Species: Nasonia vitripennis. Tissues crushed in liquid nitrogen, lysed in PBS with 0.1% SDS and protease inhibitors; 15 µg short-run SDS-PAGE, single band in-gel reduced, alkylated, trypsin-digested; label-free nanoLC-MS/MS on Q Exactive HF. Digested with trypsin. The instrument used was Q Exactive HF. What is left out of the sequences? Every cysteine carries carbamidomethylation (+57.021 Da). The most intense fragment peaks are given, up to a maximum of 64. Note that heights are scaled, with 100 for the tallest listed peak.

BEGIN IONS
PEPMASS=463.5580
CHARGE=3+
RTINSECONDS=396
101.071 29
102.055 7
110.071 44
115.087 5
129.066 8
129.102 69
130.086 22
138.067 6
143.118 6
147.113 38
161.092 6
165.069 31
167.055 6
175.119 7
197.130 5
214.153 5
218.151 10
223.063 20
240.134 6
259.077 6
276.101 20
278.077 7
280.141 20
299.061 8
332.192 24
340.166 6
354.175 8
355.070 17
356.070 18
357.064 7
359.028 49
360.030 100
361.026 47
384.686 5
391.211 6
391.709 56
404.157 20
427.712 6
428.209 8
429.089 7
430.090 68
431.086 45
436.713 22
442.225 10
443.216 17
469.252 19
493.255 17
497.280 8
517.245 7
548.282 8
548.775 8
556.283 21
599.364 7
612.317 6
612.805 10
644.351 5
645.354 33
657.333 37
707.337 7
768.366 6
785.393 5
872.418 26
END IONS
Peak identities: 101.071 = Imm-Q, 110.071 = Imm-H, 129.102 = y1-H2O, 130.086 = y1-NH3, 147.113 = y1, 259.077 = b2-NH3, 276.101 = b2, 332.192 = y3, 384.686 = y7-NH3^2, 404.157 = b3, 427.712 = y8-H2O^2, 436.713 = y8^2, 442.225 = precursor-CH4SO^3, 469.252 = y4, 493.255 = y9^2, 517.245 = b4, 548.282 = y10-H2O^2, 548.775 = y10-NH3^2, 556.283 = y5, 612.317 = y11-H2O^2, 612.805 = y11-NH3^2, 657.333 = y6, 768.366 = y7-NH3, 785.393 = y7, 872.418 = y8
Best hit: M(+15.99)QQISQTSHGQK - almost certain
Formula: C55H93N19O21S
Calculated monoisotopic mass: 1387.6514 Da
Error: +0.5 ppm
Matched intensity: 42%
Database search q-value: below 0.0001
Protein match: Eukaryotic translation initiation factor 3 subunit A (100116055, A0A7M7GFH7)
Order not shown by the fragments: M1-Q2, G10-Q11